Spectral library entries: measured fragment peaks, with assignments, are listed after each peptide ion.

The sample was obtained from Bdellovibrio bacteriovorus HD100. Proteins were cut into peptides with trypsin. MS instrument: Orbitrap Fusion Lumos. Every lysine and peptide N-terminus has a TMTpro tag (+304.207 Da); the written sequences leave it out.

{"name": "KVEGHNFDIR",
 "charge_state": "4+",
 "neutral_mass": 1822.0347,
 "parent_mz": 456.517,
 "peak_list": [[288.203, 1000, "y2"], [511.828, 645, "b4²⁺"], [110.071, 367, "imm H"], [664.341, 297, "y5"], [483.318, 260, "b3²⁺"], [377.909, 177], [175.119, 149, "y1"], [369.262, 134, "b1²⁺"], [418.796, 132, "b2²⁺"], [550.299, 100, "y4"], [425.255, 89, "b6³⁺"], [858.420, 87, "y7"], [511.327, 85], [512.622, 73, "b8³⁺"], [388.288, 71], [271.176, 67, "y2-NH3"], [647.312, 67, "y5-NH3"], [226.826, 65], [1086.531, 65, "y9"], [987.465, 63, "y8"], [403.230, 59, "y3"], [387.240, 58, "b5³⁺"], [566.360, 55], [404.798, 53], [691.367, 51], [580.356, 50, "b5²⁺"], [506.947, 49], [305.215, 47, "whole tag"], [867.533, 46], [452.260, 38, "parent-NH3⁴⁺"], [801.401, 37, "y6"], [401.203, 36, "y6²⁺"], [861.516, 33], [675.309, 33], [315.647, 33], [392.915, 32], [201.123, 32], [682.356, 32], [690.867, 31], [514.202, 31, "int(HNFD)"], [377.147, 28, "int(NFD)"], [252.109, 25, "int(HN)"], [355.265, 25], [687.861, 23], [234.124, 23, "int(NF-CO)"], [262.118, 22, "int(NF)"], [811.509, 21], [810.513, 19], [230.170, 18], [804.494, 15], [701.358, 14], [756.910, 14], [291.703, 13], [748.397, 13], [970.443, 12, "y8-NH3"], [750.889, 12], [969.458, 11, "y8-H2O"], [793.485, 10], [799.335, 10], [784.375, 10, "y6-NH3"]]}
Confidence in the match: very high, 99%

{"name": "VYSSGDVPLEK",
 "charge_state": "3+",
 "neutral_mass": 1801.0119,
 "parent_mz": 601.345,
 "peak_list": [[913.459, 1000, "b6"], [451.320, 702, "y1"], [580.363, 586, "y2"], [226.815, 573], [790.497, 402, "y4"], [693.447, 379, "y3"], [110.071, 334], [226.831, 328], [522.355, 324], [404.281, 323, "b1"], [272.172, 306], [603.328, 275], [395.753, 234, "y4²⁺"], [654.379, 230, "b3"], [1012.526, 215, "b7"], [183.149, 204, "int(PL-CO)"], [567.346, 184, "b2"], [305.215, 177, "whole tag"], [783.422, 166], [562.350, 142, "y2-H2O"], [489.273, 142], [739.433, 139], [211.144, 122, "int(PL)"], [521.353, 117], [505.327, 105], [636.367, 104, "b3-H2O"], [1153.565, 90], [668.395, 89], [884.476, 86], [233.180, 85], [818.496, 84], [590.387, 82], [418.299, 82], [523.312, 80], [498.255, 77], [230.170, 76], [388.289, 75], [741.412, 75, "b4"], [480.268, 72], [1155.913, 71], [798.431, 71, "b5"], [557.305, 71], [829.403, 70], [1041.523, 68], [745.398, 67], [390.715, 67], [313.653, 67], [866.455, 67], [1099.044, 66], [839.366, 66], [319.289, 64], [297.425, 63], [452.329, 63], [478.278, 62], [260.088, 62, "int(SGD)"], [638.869, 61], [912.466, 60], [454.582, 59], [635.170, 57], [450.814, 57], [376.286, 55, "a1"], [279.341, 54]]}
Confidence in the match: very high, 99%

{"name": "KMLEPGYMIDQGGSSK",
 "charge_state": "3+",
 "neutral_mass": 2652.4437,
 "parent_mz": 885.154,
 "peak_list": [[226.822, 1000], [714.414, 398, "b7²⁺"], [555.845, 392, "b4²⁺"], [779.932, 314, "b8²⁺"], [786.469, 312], [739.426, 299, "y5"], [1614.784, 297], [488.282, 278], [1110.676, 262, "b4"], [700.415, 201], [893.987, 185, "b10²⁺"], [982.513, 185, "y7"], [632.878, 156, "b6²⁺"], [538.349, 152, "y2"], [682.404, 151, "y4"], [1613.772, 151], [491.321, 142, "b3²⁺"], [867.483, 136, "y6"], [1246.658, 128], [451.318, 119, "y1"], [1250.166, 112], [1608.763, 110], [1610.773, 106], [1607.773, 96], [713.913, 92], [1095.581, 88, "y8"], [230.169, 87], [1543.788, 83, "y12"], [1335.648, 80], [618.882, 78], [625.381, 78, "y3"], [781.407, 77], [305.214, 77, "whole tag"], [981.637, 75, "b3"], [1281.623, 74], [850.456, 70, "y6-NH3"], [434.256, 68], [875.949, 68], [376.250, 65], [857.539, 65], [1008.525, 63], [541.845, 63], [955.566, 62], [909.456, 62], [226.835, 60], [772.385, 60, "y12²⁺"], [1248.668, 58], [1264.612, 57], [588.404, 56], [1544.773, 55], [949.548, 54], [1596.762, 53], [1249.656, 52], [318.144, 50, "int(PGY)"], [652.362, 50], [434.783, 50, "b2²⁺"], [477.326, 48], [1082.672, 48], [958.001, 47, "b11²⁺"], [591.325, 46], [1117.543, 44], [1246.853, 43], [386.812, 41], [293.639, 39]]}
Confidence in the match: very high, 99%

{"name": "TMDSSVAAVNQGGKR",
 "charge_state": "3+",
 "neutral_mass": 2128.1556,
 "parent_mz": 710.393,
 "peak_list": [[985.018, 1000], [988.028, 666], [226.822, 512], [984.519, 395], [987.526, 296], [1807.890, 250], [976.010, 163], [739.925, 157, "y12²⁺ M+1"], [1818.924, 121], [1806.885, 120], [1204.708, 114, "y9"], [652.331, 107, "b3"], [739.427, 106, "y12²⁺"], [963.569, 102, "y6"], [979.017, 87], [1790.880, 83], [862.958, 70, "y14²⁺ M+1"], [704.725, 65, "parent-NH3³⁺"], [826.394, 63, "b5"], [1133.677, 57, "y8"], [1317.712, 57], [808.385, 55, "b5-H2O"], [1316.712, 54], [1067.534, 53, "b8"], [745.268, 53], [862.459, 52, "y14²⁺"], [406.264, 52, "b1"], [1477.839, 50, "y12"], [1835.893, 48], [797.440, 46], [454.231, 45], [1063.644, 43, "y7 M+1"], [1802.909, 42], [1390.805, 41, "y11"], [696.056, 40], [1062.633, 39, "y7"], [1789.845, 38], [226.808, 37], [1592.866, 33, "y13"], [602.858, 32, "y9²⁺"], [1570.803, 32], [566.348, 29], [202.216, 29], [230.170, 27], [290.466, 24], [405.264, 24], [301.342, 23]]}
Confidence in the match: very high, 99%